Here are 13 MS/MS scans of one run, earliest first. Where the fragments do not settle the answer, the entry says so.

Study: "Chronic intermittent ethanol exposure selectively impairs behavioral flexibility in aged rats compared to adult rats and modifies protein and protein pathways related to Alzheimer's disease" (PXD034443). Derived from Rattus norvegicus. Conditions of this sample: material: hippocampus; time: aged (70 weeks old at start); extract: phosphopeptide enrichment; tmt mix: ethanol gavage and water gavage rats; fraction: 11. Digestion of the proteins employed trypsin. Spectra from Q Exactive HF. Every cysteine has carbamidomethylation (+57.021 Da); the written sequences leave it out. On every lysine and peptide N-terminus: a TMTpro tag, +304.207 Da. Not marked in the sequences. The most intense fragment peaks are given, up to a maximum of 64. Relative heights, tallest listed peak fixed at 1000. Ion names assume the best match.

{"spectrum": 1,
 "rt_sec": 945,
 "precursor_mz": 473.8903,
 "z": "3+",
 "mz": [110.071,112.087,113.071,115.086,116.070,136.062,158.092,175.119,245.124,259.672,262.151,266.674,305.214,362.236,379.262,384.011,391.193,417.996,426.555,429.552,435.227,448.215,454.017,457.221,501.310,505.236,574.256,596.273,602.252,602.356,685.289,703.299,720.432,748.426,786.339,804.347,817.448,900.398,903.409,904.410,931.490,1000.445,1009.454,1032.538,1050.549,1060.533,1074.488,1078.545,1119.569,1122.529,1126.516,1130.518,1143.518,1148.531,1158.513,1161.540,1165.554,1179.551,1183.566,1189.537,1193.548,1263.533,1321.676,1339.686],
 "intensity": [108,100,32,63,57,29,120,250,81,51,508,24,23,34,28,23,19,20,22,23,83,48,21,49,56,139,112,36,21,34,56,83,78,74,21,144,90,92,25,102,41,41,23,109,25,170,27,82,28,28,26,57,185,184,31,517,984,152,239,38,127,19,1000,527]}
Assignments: 175.119 is y1, 262.151 is y2, 391.193 is y3, 448.215 is y4, 505.236 is y5, 362.236 is b1, 259.672 is b2(2+), 748.426 is b4, 1158.513 is b8, 158.092 is y1-NH3, 245.124 is y2-NH3, 574.256 is y6-H3PO4, 703.299 is y7-H3PO4, 804.347 is y8-H3PO4, 501.310 is b2-NH3, 602.356 is b3-NH3, 817.448 is b5-H3PO4, 931.490 is b7-H3PO4, 1060.533 is b8-H3PO4, 720.432 is a4, 1130.518 is a8, 112.087 is Imm-R-NH3, 305.214 is intact tag
Top candidate: GRTES(ph)GGESR [0.99]
Calculated mass: 1418.6476 Da
Precursor neutral mass: 1418.649 Da
Order not shown by the fragments: T3-E4

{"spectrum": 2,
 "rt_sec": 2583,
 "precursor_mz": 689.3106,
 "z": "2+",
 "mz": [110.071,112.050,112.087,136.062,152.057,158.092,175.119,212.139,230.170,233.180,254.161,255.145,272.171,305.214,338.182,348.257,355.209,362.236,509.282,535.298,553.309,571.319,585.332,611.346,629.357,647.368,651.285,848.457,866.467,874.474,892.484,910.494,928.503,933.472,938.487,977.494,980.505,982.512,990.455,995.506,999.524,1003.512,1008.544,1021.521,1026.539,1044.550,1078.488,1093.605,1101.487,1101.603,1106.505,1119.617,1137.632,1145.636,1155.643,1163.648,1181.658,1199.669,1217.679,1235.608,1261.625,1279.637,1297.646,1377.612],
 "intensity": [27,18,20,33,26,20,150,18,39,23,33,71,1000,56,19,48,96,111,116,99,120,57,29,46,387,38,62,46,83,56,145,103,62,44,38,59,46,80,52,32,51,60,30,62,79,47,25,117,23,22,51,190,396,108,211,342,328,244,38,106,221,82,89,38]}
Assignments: 175.119 is y1, 272.171 is y2, 651.285 is y5, 362.236 is b1, 158.092 is y1-NH3, 254.161 is y2-H2O, 255.145 is y2-NH3, 355.209 is y3-H3PO4, 553.309 is y5-H3PO4, 629.357 is b4-H3PO4, 1377.612 is precursor, 112.087 is Imm-R-NH3, 305.214 is intact tag
Top candidate: GPTS(ph)PTT(ph)PR [0.90] / GPT(ph)SPTT(ph)PR [0.05]
Calculated mass: 1376.6063 Da
Precursor neutral mass: 1376.607 Da
Order not shown by the fragments: P2-S4, P5-T7

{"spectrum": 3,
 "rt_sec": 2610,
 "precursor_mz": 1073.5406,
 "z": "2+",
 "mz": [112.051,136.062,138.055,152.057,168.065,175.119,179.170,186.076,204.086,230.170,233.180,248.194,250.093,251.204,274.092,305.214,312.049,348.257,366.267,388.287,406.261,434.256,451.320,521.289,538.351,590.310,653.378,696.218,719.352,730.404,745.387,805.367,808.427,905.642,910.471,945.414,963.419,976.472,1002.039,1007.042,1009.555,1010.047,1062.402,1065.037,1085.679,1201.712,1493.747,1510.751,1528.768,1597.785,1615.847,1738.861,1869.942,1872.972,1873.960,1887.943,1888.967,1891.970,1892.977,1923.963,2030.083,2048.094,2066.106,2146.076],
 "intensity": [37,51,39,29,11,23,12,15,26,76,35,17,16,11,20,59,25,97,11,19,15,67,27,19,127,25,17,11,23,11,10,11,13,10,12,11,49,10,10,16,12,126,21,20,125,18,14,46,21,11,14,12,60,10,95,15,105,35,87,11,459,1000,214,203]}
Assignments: 451.320 is y1, 538.351 is y2, 653.378 is y3, 1085.679 is y4, 434.256 is b1, 521.289 is b2, 590.310 is b3-H3PO4, 719.352 is b4-H3PO4, 963.419 is b6-H3PO4, 1510.751 is b8-H3PO4, 1597.785 is b9-H3PO4, 406.261 is a1, 2146.076 is precursor, 305.214 is intact tag
Top candidate: ESS(ph)EEDKDSK [0.85] / something else [0.15]
Calculated mass: 2145.0660 Da
Precursor neutral mass: 2145.067 Da
Order not shown by the fragments: S3-D6

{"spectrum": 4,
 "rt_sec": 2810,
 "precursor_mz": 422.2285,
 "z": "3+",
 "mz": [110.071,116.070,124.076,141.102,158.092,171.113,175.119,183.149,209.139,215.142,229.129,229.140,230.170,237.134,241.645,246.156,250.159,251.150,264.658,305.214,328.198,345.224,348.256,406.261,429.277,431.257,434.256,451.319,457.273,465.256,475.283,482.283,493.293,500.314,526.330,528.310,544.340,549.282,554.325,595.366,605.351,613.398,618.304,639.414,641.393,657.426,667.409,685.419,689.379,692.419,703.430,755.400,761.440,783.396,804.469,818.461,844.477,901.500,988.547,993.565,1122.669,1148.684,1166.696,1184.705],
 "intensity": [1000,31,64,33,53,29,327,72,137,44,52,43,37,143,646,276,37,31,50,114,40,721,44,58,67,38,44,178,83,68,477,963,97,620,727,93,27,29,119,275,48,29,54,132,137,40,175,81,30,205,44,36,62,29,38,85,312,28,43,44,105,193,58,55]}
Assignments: 175.119 is y1, 246.156 is y2, 345.224 is y3, 482.283 is y4, 241.645 is y4(2+), 595.366 is y5, 692.419 is y6, 406.261 is b1, 783.396 is b4, 158.092 is y1-NH3, 229.129 is y2-NH3, 328.198 is y3-NH3, 465.256 is y4-NH3, 761.440 is y7-H3PO4, 475.283 is b2-H3PO4, 685.419 is b4-H3PO4, 755.400 is a4, 171.113 is internal VA, 209.139 is internal HV-CO, 237.134 is internal HV, 251.150 is internal LH, 110.071 is Imm-H, 305.214 is intact tag
Top candidate: TS(ph)PLHVAR [0.99]
Calculated mass: 1263.6661 Da
Precursor neutral mass: 1263.664 Da
Order not shown by the fragments: none

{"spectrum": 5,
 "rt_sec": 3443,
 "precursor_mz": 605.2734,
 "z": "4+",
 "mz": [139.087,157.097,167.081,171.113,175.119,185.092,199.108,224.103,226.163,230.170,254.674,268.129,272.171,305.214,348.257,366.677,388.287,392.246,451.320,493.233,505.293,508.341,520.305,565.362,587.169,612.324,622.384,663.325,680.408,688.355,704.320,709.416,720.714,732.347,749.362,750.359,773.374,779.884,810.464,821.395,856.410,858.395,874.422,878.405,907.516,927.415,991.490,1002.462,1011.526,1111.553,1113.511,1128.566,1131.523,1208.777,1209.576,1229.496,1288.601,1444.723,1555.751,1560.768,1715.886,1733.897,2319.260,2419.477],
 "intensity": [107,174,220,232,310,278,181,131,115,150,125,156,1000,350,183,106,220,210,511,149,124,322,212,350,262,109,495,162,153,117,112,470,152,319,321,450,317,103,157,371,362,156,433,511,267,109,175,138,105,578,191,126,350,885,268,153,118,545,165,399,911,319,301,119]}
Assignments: 451.320 is y1, 226.163 is y1(2+), 508.341 is y2, 254.674 is y2(2+), 565.362 is y3, 622.384 is y4, 709.416 is y5, 810.464 is y6, 907.516 is y7, 392.246 is b1, 520.305 is b2, 1229.496 is b8-H3PO4, 305.214 is intact tag
Top candidate: SQS(ph)S(ph)DTEQPSPTSGGGK [0.50] / SQS(ph)SDT(ph)EQPSPTSGGGK [0.25] / SQSS(ph)DT(ph)EQPSPTSGGGK [0.10] / SQS(ph)SDTEQPS(ph)PTSGGGK [0.05]
Precursor neutral mass: 2417.064 Da

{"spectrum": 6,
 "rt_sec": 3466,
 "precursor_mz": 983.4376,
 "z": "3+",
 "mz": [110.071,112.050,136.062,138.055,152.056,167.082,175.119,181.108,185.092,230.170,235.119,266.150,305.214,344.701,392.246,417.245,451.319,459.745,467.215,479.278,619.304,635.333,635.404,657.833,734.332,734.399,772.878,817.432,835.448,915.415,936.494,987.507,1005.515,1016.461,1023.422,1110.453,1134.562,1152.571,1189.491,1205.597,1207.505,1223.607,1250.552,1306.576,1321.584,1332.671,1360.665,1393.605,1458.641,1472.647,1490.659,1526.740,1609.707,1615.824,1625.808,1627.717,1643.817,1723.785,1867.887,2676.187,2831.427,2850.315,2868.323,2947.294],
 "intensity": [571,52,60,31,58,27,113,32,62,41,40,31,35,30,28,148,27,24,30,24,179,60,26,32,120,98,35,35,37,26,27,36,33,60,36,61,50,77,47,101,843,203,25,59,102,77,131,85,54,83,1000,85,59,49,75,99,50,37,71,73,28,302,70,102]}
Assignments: 175.119 is y1, 417.245 is y3, 619.304 is y5, 734.332 is y6, 1023.422 is y9, 1110.453 is y10, 1207.505 is y11, 1306.576 is y12, 1393.605 is y13, 1490.659 is y14, 1627.717 is y15, 392.246 is b1, 479.278 is b2, 1250.552 is b9, 1321.584 is b10, 1458.641 is b11, 1189.491 is y11-H2O, 1472.647 is y14-H2O, 1609.707 is y15-H2O, 635.333 is b4-H3PO4, 734.399 is b5-H3PO4, 835.448 is b6-H3PO4, 915.415 is b6-H2O, 936.494 is b7-H3PO4, 1016.461 is b7-H2O, 1152.571 is b9-H3PO4, 1223.607 is b10-H3PO4, 1360.665 is b11-H3PO4, 772.878 is b13-H3PO4(2+), 1643.817 is b14-H3PO4, 1723.785 is b14-H2O, 2676.187 is b24-H3PO4, 167.082 is internal PS-H2O, 185.092 is internal PS, 235.119 is internal HP, 110.071 is Imm-H, 305.214 is intact tag
Top candidate: SSSS(ph)VTTSEAHPSVPSSSDDSDLER [0.50] / SSS(ph)SVTTSEAHPSVPSSSDDSDLER [0.45]
Precursor neutral mass: 2947.291 Da

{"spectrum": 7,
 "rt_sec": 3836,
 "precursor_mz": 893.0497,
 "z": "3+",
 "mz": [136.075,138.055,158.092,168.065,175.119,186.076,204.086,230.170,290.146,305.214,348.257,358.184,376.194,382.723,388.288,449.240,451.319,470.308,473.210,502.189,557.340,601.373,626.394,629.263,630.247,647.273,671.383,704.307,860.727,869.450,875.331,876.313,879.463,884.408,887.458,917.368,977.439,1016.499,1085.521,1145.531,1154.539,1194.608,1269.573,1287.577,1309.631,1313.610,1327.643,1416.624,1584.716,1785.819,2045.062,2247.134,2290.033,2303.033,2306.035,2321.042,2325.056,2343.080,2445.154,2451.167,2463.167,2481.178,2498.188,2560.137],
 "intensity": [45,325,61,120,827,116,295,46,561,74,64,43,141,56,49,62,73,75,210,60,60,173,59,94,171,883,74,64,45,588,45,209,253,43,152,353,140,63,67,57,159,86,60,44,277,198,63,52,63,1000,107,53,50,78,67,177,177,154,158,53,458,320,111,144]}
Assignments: 175.119 is y1, 470.308 is y4, 557.340 is y5, 671.383 is y6, 887.458 is y8, 1016.499 is y9, 977.439 is b5, 704.307 is b9(2+), 158.092 is y1-NH3, 869.450 is y8-H2O, 1085.521 is y10-H3PO4, 1287.577 is y12-H3PO4, 1416.624 is y13-H3PO4, 601.373 is b3-H3PO4, 382.723 is b4-H3PO4(2+), 879.463 is b5-H3PO4, 1145.531 is b7-H2O, 1194.608 is b8-H3PO4, 1309.631 is b9-H3PO4, 136.075 is Imm-Y, 305.214 is intact tag
Top candidate: RAS(ph)YDSVEDSS(ph)ESENSPVVR [0.75] / RAS(ph)YDSVEDS(ph)SESENSPVVR [0.25]
Precursor neutral mass: 2676.127 Da

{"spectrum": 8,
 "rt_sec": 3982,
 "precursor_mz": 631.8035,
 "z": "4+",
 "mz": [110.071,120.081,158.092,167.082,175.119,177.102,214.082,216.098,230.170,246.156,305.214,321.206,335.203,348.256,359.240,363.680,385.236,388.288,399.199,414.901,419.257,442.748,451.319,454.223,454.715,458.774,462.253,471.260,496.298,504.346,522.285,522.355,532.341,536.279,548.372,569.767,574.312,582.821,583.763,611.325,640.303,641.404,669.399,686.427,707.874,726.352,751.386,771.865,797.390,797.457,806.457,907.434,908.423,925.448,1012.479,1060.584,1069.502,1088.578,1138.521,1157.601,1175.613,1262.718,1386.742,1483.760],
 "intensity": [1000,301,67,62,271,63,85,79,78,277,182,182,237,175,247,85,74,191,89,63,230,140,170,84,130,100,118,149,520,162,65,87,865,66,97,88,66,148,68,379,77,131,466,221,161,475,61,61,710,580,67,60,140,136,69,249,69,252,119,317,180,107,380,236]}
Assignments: 175.119 is y1, 246.156 is y2, 359.240 is y3, 496.298 is y4, 611.325 is y5, 726.352 is y6, 363.680 is y6(2+), 797.390 is y7, 399.199 is y7(2+), 925.448 is y8, 1012.479 is y9, 1069.502 is y10, 419.257 is b1, 532.341 is b2, 669.399 is b3, 335.203 is b3(2+), 797.457 is b4, 442.748 is b5(2+), 471.260 is b6(2+), 1088.578 is b7, 1175.613 is b8, 158.092 is y1-NH3, 907.434 is y8-H2O, 908.423 is y8-NH3, 454.223 is y8-H2O(2+), 454.715 is y8-NH3(2+), 1138.521 is y11-H3PO4, 569.767 is y11-H3PO4(2+), 771.865 is y15-H3PO4(2+), 462.253 is b6-H2O(2+), 536.279 is b7-NH3(2+), 1157.601 is b8-H2O, 707.874 is b11-H3PO4(2+), 751.386 is b12-H3PO4(2+), 504.346 is a2, 641.404 is a3, 1060.584 is a7, 216.098 is internal QS, 110.071 is Imm-H, 120.081 is Imm-F, 305.214 is intact tag
Top candidate: NLHQSGFSLS(ph)GSQADDHIAR [0.99]
Calculated mass: 2523.1828 Da
Precursor neutral mass: 2523.185 Da
Order not shown by the fragments: L9-S10

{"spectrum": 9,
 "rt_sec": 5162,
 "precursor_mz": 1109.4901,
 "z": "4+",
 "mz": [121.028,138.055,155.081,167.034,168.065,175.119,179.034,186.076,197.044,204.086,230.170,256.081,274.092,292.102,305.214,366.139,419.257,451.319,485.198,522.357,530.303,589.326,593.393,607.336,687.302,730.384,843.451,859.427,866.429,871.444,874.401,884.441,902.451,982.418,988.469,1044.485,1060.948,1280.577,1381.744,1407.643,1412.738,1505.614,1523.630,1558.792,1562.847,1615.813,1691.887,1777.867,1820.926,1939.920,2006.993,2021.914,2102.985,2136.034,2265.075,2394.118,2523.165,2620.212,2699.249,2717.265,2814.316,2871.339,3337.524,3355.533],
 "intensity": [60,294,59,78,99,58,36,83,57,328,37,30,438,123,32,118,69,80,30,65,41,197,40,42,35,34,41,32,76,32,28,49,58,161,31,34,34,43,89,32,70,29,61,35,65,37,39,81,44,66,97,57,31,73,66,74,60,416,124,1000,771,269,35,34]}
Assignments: 175.119 is y1, 530.303 is y5, 730.384 is y7, 859.427 is y8, 988.469 is y9, 1562.847 is y12, 1691.887 is y13, 1820.926 is y14, 2006.993 is y16, 2136.034 is y17, 2265.075 is y18, 2394.118 is y19, 2523.165 is y20, 2620.212 is y21, 2717.265 is y22, 2814.316 is y23, 2871.339 is y24, 419.257 is b1, 687.302 is b3, 2699.249 is y22-H2O, 3337.524 is y29-H3PO4, 589.326 is b3-H3PO4, 902.451 is b6-H3PO4, 982.418 is b6-H2O, 1523.630 is b12-H3PO4, 155.081 is internal GP, 305.214 is intact tag
Top candidate: NST(ph)PSEPDS(ph)GQGPPPEEEEGEEEAAKEEAEAQGVR [0.40] / NS(ph)TPSEPDS(ph)GQGPPPEEEEGEEEAAKEEAEAQGVR [0.30] / NST(ph)PS(ph)EPDSGQGPPPEEEEGEEEAAKEEAEAQGVR [0.10] / NSTPS(ph)EPDS(ph)GQGPPPEEEEGEEEAAKEEAEAQGVR [0.10]
Precursor neutral mass: 4433.931 Da

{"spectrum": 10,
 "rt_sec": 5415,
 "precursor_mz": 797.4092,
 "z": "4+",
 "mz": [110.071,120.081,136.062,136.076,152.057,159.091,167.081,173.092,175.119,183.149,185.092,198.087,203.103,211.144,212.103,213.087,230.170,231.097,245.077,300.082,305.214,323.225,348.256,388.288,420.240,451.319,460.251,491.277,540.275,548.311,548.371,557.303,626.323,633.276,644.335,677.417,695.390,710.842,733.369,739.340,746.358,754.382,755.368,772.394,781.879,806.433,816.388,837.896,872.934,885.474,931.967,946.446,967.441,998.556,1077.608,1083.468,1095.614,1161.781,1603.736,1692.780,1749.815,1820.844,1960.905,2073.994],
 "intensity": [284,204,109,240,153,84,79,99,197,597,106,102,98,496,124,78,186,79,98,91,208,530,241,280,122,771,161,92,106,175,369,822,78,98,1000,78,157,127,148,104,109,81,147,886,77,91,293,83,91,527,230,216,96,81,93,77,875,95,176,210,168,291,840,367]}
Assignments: 175.119 is y1, 460.251 is y4, 557.303 is y5, 644.335 is y6, 772.394 is y7, 885.474 is y8, 998.556 is y9, 1095.614 is y10, 548.311 is y10(2+), 1692.780 is b13, 1749.815 is b14, 1820.844 is b15, 946.446 is b16(2+), 540.275 is y5-NH3, 626.323 is y6-H2O, 754.382 is y7-H2O, 755.368 is y7-NH3, 1077.608 is y10-H2O, 1603.736 is b12-H2O, 837.896 is b13-H2O(2+), 1960.905 is b17-H2O, 2073.994 is b18-H2O, 167.081 is internal SP-H2O, 173.092 is internal TA, 183.149 is internal LP-CO, 185.092 is internal SP, 211.144 is internal LP, 110.071 is Imm-H, 305.214 is intact tag
Top candidate: NS(ph)QPHSPTSSLTAGAASLPLLQSPPSTR [0.50] / NSQPHS(ph)PTSSLTAGAASLPLLQSPPSTR [0.35] / something else [0.15]
Precursor neutral mass: 3185.608 Da

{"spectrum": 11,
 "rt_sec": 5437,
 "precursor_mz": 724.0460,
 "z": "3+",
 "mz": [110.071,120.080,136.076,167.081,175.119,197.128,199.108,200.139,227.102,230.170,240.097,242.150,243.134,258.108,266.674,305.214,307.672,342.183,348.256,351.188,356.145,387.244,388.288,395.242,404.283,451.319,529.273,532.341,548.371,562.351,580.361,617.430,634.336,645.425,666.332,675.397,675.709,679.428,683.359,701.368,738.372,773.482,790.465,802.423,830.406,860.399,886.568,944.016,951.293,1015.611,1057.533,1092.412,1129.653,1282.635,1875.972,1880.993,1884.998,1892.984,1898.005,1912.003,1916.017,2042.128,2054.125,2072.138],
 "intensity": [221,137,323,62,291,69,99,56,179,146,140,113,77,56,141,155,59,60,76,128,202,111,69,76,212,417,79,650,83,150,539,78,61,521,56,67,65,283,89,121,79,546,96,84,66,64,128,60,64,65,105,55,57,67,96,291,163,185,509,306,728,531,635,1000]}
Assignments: 175.119 is y1, 404.283 is b1, 532.341 is b2, 645.425 is b3, 773.482 is b4, 886.568 is b5, 1015.611 is b6, 1129.653 is b7, 1880.993 is b13, 307.672 is y5-H3PO4(2+), 701.368 is y6-H3PO4, 351.188 is y6-H3PO4(2+), 830.406 is y7-H3PO4, 1057.533 is y9-H3PO4, 529.273 is y9-H3PO4(2+), 617.430 is a3, 305.214 is intact tag
Top candidate: VQIQLENLESS(ph)VRDR [0.85] / VQIQLENLES(ph)SVRDR [0.10]
Calculated mass: 2169.1116 Da
Precursor neutral mass: 2169.116 Da
Order not shown by the fragments: L8-R13

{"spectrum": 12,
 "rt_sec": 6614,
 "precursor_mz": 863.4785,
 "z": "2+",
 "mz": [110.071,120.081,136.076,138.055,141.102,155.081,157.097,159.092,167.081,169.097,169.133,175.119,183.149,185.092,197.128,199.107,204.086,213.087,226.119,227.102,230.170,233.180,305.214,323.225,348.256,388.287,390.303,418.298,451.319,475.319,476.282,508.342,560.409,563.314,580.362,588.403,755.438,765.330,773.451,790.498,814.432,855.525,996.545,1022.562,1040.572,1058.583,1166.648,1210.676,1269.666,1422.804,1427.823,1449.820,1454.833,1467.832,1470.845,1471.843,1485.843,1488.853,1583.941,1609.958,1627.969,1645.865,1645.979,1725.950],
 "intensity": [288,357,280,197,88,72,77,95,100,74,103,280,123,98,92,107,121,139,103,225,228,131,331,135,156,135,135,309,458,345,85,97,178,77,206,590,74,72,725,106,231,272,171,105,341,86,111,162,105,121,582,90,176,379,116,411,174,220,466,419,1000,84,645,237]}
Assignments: 175.119 is y1, 476.282 is y4, 563.314 is y5, 773.451 is y7, 418.298 is b1, 475.319 is b2, 588.403 is b3, 755.438 is y7-H2O, 1040.572 is y10-H3PO4, 1210.676 is y12-H3PO4, 855.525 is b6-H3PO4, 390.303 is a1, 560.409 is a3, 1725.950 is precursor, 305.214 is intact tag
Top candidate: LGLPTS(ph)PLSSTLR [0.90] / LGLPT(ph)SPLSSTLR [0.10]
Calculated mass: 1724.9398 Da
Precursor neutral mass: 1724.942 Da
Order not shown by the fragments: P4-S6, P7-L8, S10-L12

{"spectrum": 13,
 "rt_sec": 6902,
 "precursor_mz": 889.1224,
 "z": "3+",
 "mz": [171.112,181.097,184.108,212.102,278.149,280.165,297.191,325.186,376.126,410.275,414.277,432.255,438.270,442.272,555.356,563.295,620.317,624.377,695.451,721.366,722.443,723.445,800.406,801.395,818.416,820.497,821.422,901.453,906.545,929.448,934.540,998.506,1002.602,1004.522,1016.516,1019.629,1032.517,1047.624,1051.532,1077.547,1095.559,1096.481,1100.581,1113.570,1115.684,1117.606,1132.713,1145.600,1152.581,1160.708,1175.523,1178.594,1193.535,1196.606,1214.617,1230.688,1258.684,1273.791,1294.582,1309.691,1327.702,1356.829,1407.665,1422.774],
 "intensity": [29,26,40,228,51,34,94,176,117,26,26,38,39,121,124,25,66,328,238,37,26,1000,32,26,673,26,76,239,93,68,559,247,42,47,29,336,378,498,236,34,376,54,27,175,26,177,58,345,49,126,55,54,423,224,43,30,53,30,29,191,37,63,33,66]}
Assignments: 432.255 is y4, 563.295 is y5, 620.317 is y6, 721.366 is y7, 818.416 is y8, 1096.481 is y10, 1193.535 is y11, 1294.582 is y12, 1407.665 is y13, 442.272 is b1, 555.356 is b2, 821.422 is b4, 1032.517 is b6, 1145.600 is b7, 1258.684 is b8, 800.406 is y8-H2O, 801.395 is y8-NH3, 901.453 is y9-H3PO4, 998.506 is y10-H3PO4, 1095.559 is y11-H3PO4, 1175.523 is y11-H2O, 1196.606 is y12-H3PO4, 1309.691 is y13-H3PO4, 1422.774 is y14-H3PO4, 624.377 is b3-H3PO4, 723.445 is b4-H3PO4, 820.497 is b5-H3PO4, 934.540 is b6-H3PO4, 1047.624 is b7-H3PO4, 1160.708 is b8-H3PO4, 1273.791 is b9-H3PO4, 414.277 is a1, 1004.522 is a6, 1117.606 is a7, 1230.688 is a8, 171.112 is internal GL, 184.108 is internal PN-CO, 212.102 is internal PN, 325.186 is internal PNI, 376.126 is internal PPT(ph), 438.270 is internal PNII
Top candidate: HLS(ph)VPNIIITPPT(ph)PTGMGLSR [0.99]
Calculated mass: 2664.3436 Da
Precursor neutral mass: 2664.345 Da
Order not shown by the fragments: S3-V4, P5-N6, P12-T13, G18-R21